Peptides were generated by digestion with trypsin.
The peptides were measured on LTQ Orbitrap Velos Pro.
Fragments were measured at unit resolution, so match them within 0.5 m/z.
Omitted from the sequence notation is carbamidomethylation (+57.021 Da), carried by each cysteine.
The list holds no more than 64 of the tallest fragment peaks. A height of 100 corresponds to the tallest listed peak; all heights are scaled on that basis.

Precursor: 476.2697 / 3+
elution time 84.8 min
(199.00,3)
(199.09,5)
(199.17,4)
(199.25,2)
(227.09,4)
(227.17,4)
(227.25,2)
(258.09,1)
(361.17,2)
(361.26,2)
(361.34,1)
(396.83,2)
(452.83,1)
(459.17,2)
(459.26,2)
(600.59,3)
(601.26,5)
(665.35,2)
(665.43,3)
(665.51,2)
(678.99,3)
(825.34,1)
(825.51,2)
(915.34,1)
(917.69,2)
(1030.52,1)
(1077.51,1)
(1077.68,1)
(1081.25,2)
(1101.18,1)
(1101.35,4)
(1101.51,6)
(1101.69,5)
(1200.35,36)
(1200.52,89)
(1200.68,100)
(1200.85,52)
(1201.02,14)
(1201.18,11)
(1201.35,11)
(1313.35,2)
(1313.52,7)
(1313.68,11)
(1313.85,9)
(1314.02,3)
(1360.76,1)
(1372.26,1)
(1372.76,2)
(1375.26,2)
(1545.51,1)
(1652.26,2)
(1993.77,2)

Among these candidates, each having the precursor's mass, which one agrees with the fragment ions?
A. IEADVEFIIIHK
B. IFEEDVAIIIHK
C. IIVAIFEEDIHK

C, which is IIVAIFEEDIHK. Totals of matched b and y ions: 5 for A, 5 for B and 11 for C.

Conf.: 0.99
Ions assigned: 459.17 [y(7)^2], 1101.51 [y(9)], 1200.68 [y(10)], 601.26 [y(10)^2], 1313.68 [y(11)], 227.09 [b(2)]